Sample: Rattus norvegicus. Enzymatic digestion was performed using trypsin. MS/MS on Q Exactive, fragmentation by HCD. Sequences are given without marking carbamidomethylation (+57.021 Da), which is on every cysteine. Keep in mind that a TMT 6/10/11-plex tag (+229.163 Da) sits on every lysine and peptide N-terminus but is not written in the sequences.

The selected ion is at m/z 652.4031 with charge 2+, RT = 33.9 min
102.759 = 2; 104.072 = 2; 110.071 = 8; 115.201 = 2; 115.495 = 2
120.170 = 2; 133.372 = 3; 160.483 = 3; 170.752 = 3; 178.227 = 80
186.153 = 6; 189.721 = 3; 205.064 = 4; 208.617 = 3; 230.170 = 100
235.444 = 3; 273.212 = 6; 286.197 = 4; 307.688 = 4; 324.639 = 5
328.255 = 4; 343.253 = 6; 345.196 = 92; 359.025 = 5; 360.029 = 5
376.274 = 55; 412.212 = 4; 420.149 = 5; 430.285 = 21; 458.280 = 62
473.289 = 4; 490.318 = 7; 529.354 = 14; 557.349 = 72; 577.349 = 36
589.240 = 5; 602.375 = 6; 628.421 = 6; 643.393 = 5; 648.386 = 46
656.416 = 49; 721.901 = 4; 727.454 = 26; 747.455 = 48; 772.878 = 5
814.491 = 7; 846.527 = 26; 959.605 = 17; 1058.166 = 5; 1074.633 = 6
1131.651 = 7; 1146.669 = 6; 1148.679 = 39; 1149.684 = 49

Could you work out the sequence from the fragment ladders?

The neutral mass is 1302.792 Da for the 2+ precursor at m/z 652.4031.

y series, C-terminal end first, starting from the mass of water plus a proton (19.018):
y1 376.274: +357.256 = K(+229.16)
y2 490.318: +114.044 = N
y3 577.349: +87.031 = S
y4 648.386: +71.037 = A
y5 747.455: +99.069 = V
y6 846.527: +99.072 = V
y7 959.605: +113.078 = L/I
Delta mass, final y ion to intact peptide (MH+): 344.19 = D with the terminal +229.16

b-ion ladder, read starting at the N-terminus, from a single proton (1.007):
b1 345.196: +344.189 = D with the terminal +229.16
b2 458.280: +113.084 = L/I
b3 557.349: +99.069 = V
b4 656.416: +99.067 = V
b5 727.454: +71.038 = A
b6 814.491: +87.037 = S
Last b ion to whole peptide (MH+, less water): 471.30 = perhaps K(+229.16) + N (order unknown)

This spectrum was matched to DIVVASNK, which has a computed mass of 1302.791 Da. The ladders do not distinguish L from I.

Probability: 99%
Ion assignments: {"intact tag": 230.170, "b1": 345.196, "y1": 376.274, "a2": 430.285, "b2": 458.280, "y2-NH3": 473.289, "y2": 490.318, "a3": 529.354, "b3": 557.349, "y3": 577.349, "a4": 628.421, "prec-H2O(2+)": 643.393, "y4": 648.386, "b4": 656.416, "b5": 727.454, "y5": 747.455, "b6": 814.491, "y6": 846.527, "y7": 959.605}